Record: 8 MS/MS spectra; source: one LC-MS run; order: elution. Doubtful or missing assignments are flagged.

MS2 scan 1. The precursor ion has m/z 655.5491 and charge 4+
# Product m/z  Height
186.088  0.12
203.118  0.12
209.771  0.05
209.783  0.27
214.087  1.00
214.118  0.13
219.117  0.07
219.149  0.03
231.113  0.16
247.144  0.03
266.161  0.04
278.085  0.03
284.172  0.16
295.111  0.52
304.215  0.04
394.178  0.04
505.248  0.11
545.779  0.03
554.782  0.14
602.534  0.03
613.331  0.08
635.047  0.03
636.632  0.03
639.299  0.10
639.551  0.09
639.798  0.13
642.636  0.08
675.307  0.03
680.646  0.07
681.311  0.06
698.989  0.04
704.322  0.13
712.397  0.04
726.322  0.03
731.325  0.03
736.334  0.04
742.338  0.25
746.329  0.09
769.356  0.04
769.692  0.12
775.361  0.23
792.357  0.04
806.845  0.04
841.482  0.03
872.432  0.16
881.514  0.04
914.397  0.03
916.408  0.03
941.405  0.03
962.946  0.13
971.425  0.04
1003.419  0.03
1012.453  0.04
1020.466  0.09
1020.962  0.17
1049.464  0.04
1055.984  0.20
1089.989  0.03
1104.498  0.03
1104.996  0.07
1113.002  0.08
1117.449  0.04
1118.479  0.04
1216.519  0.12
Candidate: FM(ox)VNADGSTGERNDVHC(cam)VSIEHK at M+1
Confidence: 99%
Modifications: oxidation on M2 and carbamidomethylation on C17
Calculated monoisotopic mass: 2617.1649 Da
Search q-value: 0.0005
Fragment matches:
ion	m/z
b(2)	295.111
y(20)(3+)	742.338
y(21)(3+)	775.361
y(19)(2+)	1055.984
y(18)(2+)+i	1020.962
b(2)-CH4SO	231.113
y(2)	284.172
y(7)	872.432
y(9)(2+)	554.782
y(17)(2+)	962.946
prec-CH4SO(4+)+2i	639.798
y(19)(3+)	704.322
y(8)(2+)	505.248
prec-CH4SO(4+)	639.299
y(18)(2+)	1020.466
prec-CH4SO(4+)+i	639.551
y(20)(2+)	1113.002
y(5)	613.331
y(20)-NH3(2+)+i	1104.996
y(18)(3+)	680.646
b(3)	394.178
y(6)	712.397
y(2)-H2O	266.161
y(20)-NH3(2+)	1104.498
y(9)-H2O(2+)	545.779

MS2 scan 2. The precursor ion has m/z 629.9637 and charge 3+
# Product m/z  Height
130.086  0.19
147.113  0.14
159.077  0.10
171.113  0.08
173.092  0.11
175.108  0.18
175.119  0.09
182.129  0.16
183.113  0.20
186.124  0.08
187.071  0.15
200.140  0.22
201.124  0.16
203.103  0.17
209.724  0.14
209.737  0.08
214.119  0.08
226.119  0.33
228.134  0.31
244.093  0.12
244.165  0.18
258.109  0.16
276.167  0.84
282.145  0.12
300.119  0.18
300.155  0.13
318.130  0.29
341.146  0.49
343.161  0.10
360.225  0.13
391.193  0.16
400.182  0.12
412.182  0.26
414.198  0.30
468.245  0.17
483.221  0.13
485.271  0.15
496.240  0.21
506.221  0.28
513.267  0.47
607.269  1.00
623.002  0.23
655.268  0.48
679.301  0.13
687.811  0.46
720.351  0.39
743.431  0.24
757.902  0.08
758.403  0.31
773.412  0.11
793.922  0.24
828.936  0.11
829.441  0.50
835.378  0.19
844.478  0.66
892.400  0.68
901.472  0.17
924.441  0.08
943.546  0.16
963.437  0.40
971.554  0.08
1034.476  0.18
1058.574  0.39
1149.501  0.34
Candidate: ADLNVPQDAAGDITDDTR at M+1
Confidence: 99%
Modifications: none
Calculated monoisotopic mass: 1885.8654 Da
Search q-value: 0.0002
Fragment matches:
ion	m/z
y(5)	607.269
y(2)	276.167
y(8)	892.400
int(PQD)	341.146
b(5)	513.267
y(13)(2+)	687.811
y(9)	963.437
y(6)	720.351
y(11)	1149.501
int(PQ)	226.119
int(LN)	228.134
b(4)	414.198
y(4)	506.221
int(PQDA)	412.182
int(LN-CO)	200.140
b(5)-NH3	496.240
y(7)	835.378
y(10)	1034.476
y(3)	391.193
int(DAA)	258.109
a(5)	485.271
b(2)	187.071
y(13)-NH3(2+)	679.301
b(3)	300.155
int(PQDAA)	483.221
int(QD)	244.093
b(3)-H2O	282.145
a(2)	159.077
int(DLN)	343.161
y(1)	175.119
b(9)	924.441
int(NV)	214.119
int(NV-CO)	186.124

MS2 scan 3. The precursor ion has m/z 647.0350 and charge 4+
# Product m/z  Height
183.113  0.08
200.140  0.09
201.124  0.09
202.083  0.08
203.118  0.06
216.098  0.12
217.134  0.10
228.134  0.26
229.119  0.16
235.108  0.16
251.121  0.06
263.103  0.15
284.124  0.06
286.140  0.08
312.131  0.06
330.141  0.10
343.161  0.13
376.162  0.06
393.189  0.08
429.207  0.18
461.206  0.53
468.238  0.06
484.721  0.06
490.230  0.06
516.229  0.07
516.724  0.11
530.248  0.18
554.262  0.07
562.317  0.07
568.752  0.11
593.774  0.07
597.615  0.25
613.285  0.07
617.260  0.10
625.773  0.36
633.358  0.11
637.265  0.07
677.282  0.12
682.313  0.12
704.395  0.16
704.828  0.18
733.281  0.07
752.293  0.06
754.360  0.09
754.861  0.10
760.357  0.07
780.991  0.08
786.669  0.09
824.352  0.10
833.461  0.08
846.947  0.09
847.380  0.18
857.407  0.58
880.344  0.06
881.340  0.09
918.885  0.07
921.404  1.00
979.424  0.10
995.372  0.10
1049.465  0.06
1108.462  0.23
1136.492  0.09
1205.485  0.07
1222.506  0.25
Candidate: GGLDFMKDDENINSQPFM(ox)HW(diox)R
Confidence: 90%
Modifications: oxidation on M18 and dioxidation on W20
Calculated monoisotopic mass: 2584.1111 Da
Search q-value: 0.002
Fragment matches:
ion	m/z
y(6)	921.404
y(6)-CH4SO	857.407
y(6)(2+)	461.206
y(9)(2+)	625.773
b(3)	228.134
b(11)	1222.506
b(10)	1108.462
y(3)	530.248
y(6)-CH4SO(2+)	429.207
int(LD)	229.119
int(DF-CO)	235.108
int(DF)	263.103
b(4)	343.161
y(10)(2+)	682.313
int(SQ)	216.098
y(4)	677.282
y(7)-NH3(2+)	516.724
y(8)(2+)	568.752
y(5)	824.352
y(9)-NH3(2+)	617.260
int(NSQ)	330.141
b(9)	979.424
a(3)	200.140
y(18)(3+)	786.669
int(LD-CO)	201.124
y(8)	1136.492
int(NS)	202.083
y(2)	393.189
int(GLD)	286.140
y(14)(2+)	918.885
b(11)-NH3	1205.485
y(4)-CH4SO	613.285
y(5)-CH4SO	760.357
y(9)-CH4SO(2+)	593.774
y(7)	1049.465
y(2)-NH3	376.162
int(NSQ-H2O)	312.131
b(5)	490.230

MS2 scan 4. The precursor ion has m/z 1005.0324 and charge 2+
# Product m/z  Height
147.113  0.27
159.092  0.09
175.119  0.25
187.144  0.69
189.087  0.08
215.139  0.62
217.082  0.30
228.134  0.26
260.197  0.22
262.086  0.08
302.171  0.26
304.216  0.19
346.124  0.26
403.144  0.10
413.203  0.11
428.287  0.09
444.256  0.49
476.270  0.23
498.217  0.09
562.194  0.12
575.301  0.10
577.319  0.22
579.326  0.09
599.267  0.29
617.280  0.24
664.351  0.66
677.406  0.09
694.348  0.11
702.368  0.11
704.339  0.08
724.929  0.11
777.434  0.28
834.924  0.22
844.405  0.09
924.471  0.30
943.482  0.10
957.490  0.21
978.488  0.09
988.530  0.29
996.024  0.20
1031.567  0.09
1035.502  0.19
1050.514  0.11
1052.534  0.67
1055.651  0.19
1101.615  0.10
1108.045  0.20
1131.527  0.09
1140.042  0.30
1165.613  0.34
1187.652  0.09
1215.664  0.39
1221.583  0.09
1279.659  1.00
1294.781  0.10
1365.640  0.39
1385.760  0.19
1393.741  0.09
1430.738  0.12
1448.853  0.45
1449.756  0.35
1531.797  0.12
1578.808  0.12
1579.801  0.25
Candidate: VQLHTN(deam)QGVITIELDAEK
Confidence: 90%
Modifications: deamidation on N6
Calculated monoisotopic mass: 2008.0477 Da
Fragment matches:
ion	m/z
y(1)	147.113
b(2)	228.134
y(15)(2+)	834.924
prec-H2O(2+)	996.024
y(13)	1430.738
y(14)	1531.797
b(6)	694.348
y(5)	575.301
y(9)	1031.567
b(5)	579.326
y(11)	1187.652
b(9)	978.488
y(6)	704.339

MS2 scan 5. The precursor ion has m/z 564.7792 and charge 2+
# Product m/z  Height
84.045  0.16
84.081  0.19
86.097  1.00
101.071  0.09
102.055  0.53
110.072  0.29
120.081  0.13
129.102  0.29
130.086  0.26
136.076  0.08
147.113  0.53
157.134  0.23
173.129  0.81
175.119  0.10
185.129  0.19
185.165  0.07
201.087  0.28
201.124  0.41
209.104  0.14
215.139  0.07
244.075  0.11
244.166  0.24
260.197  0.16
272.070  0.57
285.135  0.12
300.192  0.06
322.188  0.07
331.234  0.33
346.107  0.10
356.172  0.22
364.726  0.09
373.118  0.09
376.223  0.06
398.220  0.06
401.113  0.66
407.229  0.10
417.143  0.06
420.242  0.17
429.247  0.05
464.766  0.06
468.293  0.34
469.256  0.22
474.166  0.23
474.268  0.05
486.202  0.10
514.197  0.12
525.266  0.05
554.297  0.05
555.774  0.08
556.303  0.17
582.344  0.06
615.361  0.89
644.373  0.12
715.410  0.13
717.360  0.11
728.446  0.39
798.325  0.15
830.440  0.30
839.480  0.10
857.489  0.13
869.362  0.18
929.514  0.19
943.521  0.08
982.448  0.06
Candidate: C(pyrocam)GAEIFHALK
Confidence: 75%
Fragment matches:
ion	m/z
immonium L/I	86.097
y(5)	615.361
b(4)	401.113
b(3)	272.070
immonium E	102.055
y(1)	147.113
y(6)	728.446
y(4)	468.293
y(3)	331.234
y(1)-H2O	129.102
immonium H	110.072
int(AE)	201.087
y(1)-NH3	130.086
int(AL-CO)	157.134
int(IFHA)	469.256
int(FHA)	356.172
immonium K-NH3	84.081
int(AL)	185.129
b(8)	869.362
y(7)-H2O(2+)	420.242
y(2)	260.197
immonium E-H2O	84.045
b(7)	798.325
int(HA)	209.104
y(7)	857.489
immonium F	120.081
b(5)	514.197
int(FH)	285.135
a(3)	244.075
y(7)-H2O	839.480
a(5)	486.202
y(6)(2+)	364.726
a(4)	373.118
prec-H2O(2+)	555.774
int(HAL)	322.188
int(IFH)	398.220
b(9)	982.448
y(8)(2+)	464.766
y(7)(2+)	429.247

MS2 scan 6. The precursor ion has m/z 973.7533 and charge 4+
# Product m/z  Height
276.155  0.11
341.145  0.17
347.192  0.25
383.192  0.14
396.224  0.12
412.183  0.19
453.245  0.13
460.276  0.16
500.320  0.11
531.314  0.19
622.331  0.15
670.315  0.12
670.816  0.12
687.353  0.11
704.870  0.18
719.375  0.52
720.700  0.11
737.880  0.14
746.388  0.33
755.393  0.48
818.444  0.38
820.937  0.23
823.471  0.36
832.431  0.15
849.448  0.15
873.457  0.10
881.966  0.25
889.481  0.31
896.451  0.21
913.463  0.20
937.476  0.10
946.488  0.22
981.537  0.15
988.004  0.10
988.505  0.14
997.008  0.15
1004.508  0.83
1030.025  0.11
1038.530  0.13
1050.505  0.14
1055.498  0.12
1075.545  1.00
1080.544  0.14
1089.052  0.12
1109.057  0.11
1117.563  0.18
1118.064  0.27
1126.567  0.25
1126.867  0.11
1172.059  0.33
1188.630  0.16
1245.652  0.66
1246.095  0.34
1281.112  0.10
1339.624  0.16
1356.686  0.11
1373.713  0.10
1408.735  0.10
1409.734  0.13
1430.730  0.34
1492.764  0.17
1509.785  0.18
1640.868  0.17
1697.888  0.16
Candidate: QLHAATPGHPELGVTPGVETTTGPLGQGLAN(deam)AVGMALAEK
Confidence: 99%
Modifications: deamidation on N31
Calculated monoisotopic mass: 3890.9837 Da
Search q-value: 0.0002
Fragment matches:
ion	m/z
y(11)	1075.545
y(10)	1004.508
y(13)	1245.652
b(15)(2+)	755.393
y(8)	818.444
y(15)	1430.730
b(15)-H2O(2+)	746.388
y(9)	889.481
b(23)-NH3(2+)	1118.064
y(3)	347.192
b(18)(2+)	881.966
b(23)(2+)	1126.567
y(17)(2+)	820.937
b(19)(2+)	946.488
b(9)	913.463
y(5)	531.314
b(14)(2+)	704.870
b(23)-H2O(2+)	1117.563
b(15)	1509.785
y(17)	1640.868
b(15)-NH3	1492.764
y(4)	460.276
y(18)	1697.888
y(12)	1188.630
b(17)(2+)	832.431
b(6)	622.331
y(18)(2+)	849.448
b(20)(2+)	997.008
int(PGVE)	383.192
b(20)-NH3(2+)	988.505
int(PLGQG)	453.245
b(21)-H2O(2+)	1038.530
b(14)+i	1409.734
int(PLGQ)	396.224
b(22)-H2O(2+)	1089.052
y(14)(2+)	687.353
y(14)-NH3	1356.686
y(2)	276.155
b(19)-H2O(2+)	937.476
b(20)-H2O(2+)	988.004
b(18)-NH3(2+)	873.457
b(14)	1408.735
y(14)	1373.713

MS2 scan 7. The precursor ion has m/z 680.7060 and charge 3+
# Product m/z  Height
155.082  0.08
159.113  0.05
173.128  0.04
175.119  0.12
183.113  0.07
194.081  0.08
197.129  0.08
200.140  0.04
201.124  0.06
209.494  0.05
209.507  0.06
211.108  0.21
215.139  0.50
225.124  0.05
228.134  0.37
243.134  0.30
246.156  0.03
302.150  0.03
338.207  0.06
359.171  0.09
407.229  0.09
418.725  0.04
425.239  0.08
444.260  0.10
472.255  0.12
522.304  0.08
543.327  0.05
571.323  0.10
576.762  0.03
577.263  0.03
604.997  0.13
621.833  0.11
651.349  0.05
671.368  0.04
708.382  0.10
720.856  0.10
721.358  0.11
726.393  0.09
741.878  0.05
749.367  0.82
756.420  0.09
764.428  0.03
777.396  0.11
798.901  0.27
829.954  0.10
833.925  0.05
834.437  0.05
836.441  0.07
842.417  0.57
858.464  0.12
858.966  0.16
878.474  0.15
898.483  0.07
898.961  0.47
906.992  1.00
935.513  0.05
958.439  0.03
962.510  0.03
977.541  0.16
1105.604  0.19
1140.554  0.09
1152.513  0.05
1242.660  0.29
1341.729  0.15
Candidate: VQPGFGIVHQVNLEYLAR
Confidence: 99%
Modifications: none
Calculated monoisotopic mass: 2039.0952 Da
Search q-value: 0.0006
Termini: one end was not made by the enzyme
Fragment matches:
ion	m/z
y(16)(2+)	906.992
b(2)	228.134
y(10)	1242.660
b(2)-NH3	211.108
y(9)	1105.604
y(15)(2+)+i	858.966
y(8)	977.541
y(11)	1341.729
y(7)	878.474
y(16)(3+)	604.997
y(15)(2+)	858.464
y(1)	175.119
int(PGFGI)	472.255
y(10)(2+)	621.833
y(14)(2+)	829.954
int(PGFGIV)	571.323
int(PGFG)	359.171
y(13)(2+)	756.420
y(4)	522.304
y(16)-NH3(2+)	898.483
y(5)	651.349
b(9)	935.513
a(2)	200.140
y(11)(2+)	671.368
int(PGF)	302.150
y(17)-NH3(2+)	962.510
y(6)	764.428
y(2)	246.156

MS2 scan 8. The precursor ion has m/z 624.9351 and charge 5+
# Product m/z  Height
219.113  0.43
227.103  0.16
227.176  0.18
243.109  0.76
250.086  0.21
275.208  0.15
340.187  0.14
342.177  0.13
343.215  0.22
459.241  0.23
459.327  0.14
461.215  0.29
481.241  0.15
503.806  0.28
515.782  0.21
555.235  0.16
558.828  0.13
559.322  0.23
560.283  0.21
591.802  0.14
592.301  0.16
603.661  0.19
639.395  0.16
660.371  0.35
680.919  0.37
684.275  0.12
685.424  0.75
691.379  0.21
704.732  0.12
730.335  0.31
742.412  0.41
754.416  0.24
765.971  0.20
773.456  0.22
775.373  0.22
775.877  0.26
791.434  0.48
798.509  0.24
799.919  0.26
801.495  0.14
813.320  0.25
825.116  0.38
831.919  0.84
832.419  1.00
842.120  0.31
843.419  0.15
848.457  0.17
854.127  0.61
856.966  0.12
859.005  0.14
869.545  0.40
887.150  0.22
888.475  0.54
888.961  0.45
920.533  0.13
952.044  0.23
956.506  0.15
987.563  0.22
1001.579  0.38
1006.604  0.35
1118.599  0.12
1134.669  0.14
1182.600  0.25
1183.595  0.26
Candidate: AFGGQVSTFGGHAWDAGLILQHAIPEALKK at M+1
Confidence: 99%
Modifications: none
Calculated monoisotopic mass: 3118.6352 Da
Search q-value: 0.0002
Fragment matches:
ion	m/z
int(GGQ)	243.109
y(6)	685.424
y(24)(3+)	854.127
y(22)(3+)	791.434
b(2)	219.113
y(21)(3+)	742.412
y(8)	869.545
y(23)(3+)	825.116
y(12)(2+)	680.919
y(9)	1006.604
b(5)	461.215
y(9)(2+)	503.806
y(7)	798.509
y(17)(2+)	952.044
y(10)-NH3(2+)	559.322
y(6)(2+)	343.215
y(25)(3+)	887.150
y(18)(2+)	987.563
b(6)	560.283
y(14)(2+)	765.971
int(LI)	227.176
int(PE)	227.103
y(2)	275.208
y(4)	459.327
int(IPE)	340.187
y(15)(2+)	801.495
y(10)	1134.669
y(16)(2+)	859.005
int(GGQV)	342.177
y(10)-H2O(2+)	558.828

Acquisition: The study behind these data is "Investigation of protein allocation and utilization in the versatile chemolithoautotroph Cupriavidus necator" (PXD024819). organism=Cupriavidus necator H16. The study asks how the chemolithoautotroph Cupriavidus necator H16 allocates its proteome across growth conditions. Cells were grown in chemostats limited by fructose, formate, succinate or ammonium, with the dilution (growth) rate raised stepwise from 0.05 to 0.25 per hour. Steady-state proteomes were quantified label-free and used to constrain a resource balance analysis model. Bead-beating lysis in urea/TEAB, DTT reduction, chloroacetamide alkylation, Lys-C and trypsin digestion, SPE cleanup; nanoLC C18 (50 cm) 90 min gradient on Q Exactive HF, data-dependent top-8 acquisition, label-free. Sample conditions: strain: H16 (DSM 428); genome: GCA_000009285.2; material: whole cells; setting: chemostat steady state; medium: minimal medium, ammonium limitation (fructose carbon source); dilution rate: 0.25 per hour. Proteins were proteolysed with trypsin. The peptide ions were fragmented by HCD; the mass spectrometer was Q Exactive HF.